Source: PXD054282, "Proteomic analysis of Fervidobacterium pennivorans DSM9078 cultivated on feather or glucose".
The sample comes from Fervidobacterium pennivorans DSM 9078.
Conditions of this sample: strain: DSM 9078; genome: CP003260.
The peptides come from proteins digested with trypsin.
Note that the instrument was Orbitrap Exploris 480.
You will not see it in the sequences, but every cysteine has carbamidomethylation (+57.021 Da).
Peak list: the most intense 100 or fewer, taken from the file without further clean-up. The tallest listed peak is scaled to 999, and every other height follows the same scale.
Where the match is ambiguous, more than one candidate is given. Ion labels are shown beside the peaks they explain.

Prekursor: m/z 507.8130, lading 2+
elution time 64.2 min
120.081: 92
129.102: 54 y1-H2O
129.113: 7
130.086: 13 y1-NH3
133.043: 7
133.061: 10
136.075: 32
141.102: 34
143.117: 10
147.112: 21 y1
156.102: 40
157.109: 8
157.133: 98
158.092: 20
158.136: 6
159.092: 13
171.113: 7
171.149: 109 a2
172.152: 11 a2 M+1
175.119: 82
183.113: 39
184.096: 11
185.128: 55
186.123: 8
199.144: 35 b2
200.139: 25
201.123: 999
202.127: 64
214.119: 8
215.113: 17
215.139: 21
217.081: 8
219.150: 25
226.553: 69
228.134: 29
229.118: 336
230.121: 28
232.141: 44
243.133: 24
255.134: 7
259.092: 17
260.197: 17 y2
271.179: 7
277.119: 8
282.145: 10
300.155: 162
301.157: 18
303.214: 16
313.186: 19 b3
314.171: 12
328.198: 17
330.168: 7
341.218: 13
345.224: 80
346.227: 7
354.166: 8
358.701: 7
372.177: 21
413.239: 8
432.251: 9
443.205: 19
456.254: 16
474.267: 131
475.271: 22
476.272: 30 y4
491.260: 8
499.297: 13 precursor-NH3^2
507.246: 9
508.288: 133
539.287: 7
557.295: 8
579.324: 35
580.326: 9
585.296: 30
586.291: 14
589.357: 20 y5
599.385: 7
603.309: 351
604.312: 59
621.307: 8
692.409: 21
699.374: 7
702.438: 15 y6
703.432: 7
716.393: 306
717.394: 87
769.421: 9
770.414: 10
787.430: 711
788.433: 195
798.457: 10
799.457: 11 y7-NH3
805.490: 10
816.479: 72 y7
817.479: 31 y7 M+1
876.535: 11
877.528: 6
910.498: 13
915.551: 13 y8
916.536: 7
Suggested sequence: VVNLISEIK
Match probability: 90%
Modifications: none | Precursor error: -0.6 ppm | Intensity explained: 9% | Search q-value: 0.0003 | Source protein: Replication restart protein PriA (priA, H9UED1) | Location: 755-763 | Precursor neutral mass: 1013.611 Da | Order not shown by the fragments: S6-E7